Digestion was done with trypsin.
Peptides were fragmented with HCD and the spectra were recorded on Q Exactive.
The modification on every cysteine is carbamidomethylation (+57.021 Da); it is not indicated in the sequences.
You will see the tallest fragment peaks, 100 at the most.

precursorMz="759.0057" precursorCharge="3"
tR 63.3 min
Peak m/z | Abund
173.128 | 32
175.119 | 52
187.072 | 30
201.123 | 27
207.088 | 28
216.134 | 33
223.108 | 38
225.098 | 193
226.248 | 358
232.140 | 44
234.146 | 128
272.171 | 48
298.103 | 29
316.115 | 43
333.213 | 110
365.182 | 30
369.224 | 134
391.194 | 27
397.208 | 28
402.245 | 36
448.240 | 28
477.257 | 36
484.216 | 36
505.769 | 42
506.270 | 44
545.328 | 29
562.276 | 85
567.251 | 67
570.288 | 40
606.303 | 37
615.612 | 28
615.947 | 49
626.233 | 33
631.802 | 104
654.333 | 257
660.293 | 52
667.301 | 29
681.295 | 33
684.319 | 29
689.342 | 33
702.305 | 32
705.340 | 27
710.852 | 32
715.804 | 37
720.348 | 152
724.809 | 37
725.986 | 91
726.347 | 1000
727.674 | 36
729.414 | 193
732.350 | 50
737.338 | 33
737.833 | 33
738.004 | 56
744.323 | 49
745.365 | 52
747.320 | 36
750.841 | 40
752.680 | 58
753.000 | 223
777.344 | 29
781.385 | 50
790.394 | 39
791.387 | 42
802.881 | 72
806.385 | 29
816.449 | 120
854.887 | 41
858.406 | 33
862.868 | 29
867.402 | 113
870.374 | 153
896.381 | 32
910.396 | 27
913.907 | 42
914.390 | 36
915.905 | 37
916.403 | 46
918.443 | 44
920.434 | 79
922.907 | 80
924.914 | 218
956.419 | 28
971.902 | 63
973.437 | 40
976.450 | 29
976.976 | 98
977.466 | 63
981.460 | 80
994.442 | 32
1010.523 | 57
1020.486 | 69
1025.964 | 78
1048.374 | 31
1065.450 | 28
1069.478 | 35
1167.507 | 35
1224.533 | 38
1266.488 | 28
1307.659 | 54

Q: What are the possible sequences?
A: HSINDSFS[Phospho]PAEGHSPALDVSK
Reliability: 95%
Alternatives: n/a

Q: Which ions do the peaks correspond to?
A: int. SI-CO 173.128, int. EG 187.072, int. SI 201.123, b2-H2O 207.088, y2-H2O 216.134, b2 225.098, y2 234.146, y3 333.213, int. PALD 397.208, y4 448.240, y9²⁺ 477.257, b9-H3PO4²⁺ 484.216, y10²⁺ 505.769, y10²⁺ M+1 506.270, b5 567.251, y11²⁺ 570.288, y13²⁺ 654.333, b13-H3PO4²⁺ 681.295, b14-H3PO4²⁺ 724.809, precursor-H3PO4³⁺ 726.347, y7 729.414, y14²⁺ 737.833, precursor-H2O³⁺ 753.000, y8 816.449, y16²⁺ 854.887, b8-H3PO4 870.374, b17²⁺ 914.390, y18-H3PO4²⁺ 920.434, b18-H3PO4²⁺ 922.907, b18²⁺ 971.902, y19-H3PO4²⁺ 976.976, y10 1010.523, y20-H3PO4²⁺ 1020.486, y19²⁺ 1025.964, b9-NH3 1048.374, y20²⁺ 1069.478, b11-H3PO4 1167.507, b12-H3PO4 1224.533, y13 1307.659